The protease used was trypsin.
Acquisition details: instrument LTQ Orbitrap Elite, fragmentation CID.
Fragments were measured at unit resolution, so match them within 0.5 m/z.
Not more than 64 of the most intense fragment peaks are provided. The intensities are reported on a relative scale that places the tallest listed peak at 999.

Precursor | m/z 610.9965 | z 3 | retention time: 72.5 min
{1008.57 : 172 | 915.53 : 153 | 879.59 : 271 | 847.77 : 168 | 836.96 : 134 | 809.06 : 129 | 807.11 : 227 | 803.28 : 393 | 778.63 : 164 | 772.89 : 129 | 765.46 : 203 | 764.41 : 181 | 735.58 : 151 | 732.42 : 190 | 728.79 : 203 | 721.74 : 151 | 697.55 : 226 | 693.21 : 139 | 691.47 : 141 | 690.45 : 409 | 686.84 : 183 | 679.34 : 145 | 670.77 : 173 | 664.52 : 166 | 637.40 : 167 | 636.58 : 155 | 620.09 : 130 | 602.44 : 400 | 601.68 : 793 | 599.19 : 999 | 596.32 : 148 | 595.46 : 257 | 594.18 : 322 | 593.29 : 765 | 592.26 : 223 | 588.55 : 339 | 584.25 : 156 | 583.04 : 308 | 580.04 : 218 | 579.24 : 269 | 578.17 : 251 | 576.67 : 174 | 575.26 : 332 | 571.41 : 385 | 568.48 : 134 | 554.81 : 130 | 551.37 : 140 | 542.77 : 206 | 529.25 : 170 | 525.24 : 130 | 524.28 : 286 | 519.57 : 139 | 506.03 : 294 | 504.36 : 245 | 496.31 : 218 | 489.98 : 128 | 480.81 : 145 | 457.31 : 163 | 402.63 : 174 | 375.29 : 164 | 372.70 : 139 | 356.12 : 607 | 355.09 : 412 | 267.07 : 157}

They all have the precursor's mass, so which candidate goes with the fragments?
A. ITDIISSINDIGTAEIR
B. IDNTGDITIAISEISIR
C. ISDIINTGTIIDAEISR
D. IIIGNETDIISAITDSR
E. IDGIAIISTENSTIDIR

C fits best. Matched b and y ion counts: 2 for A, 2 for B, 9 for C, 3 for D and 3 for E.

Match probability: 0.99
Fragment ions:
mz,ion
375.29,y3
504.36,y4
524.28,b5-H2O
525.24,b5-H2O iso1
571.41,b11++
575.26,y5
588.55,y11++
664.52,b13++
690.45,y6
691.47,y6 iso1
728.79,b14++
803.28,y7
915.53,b9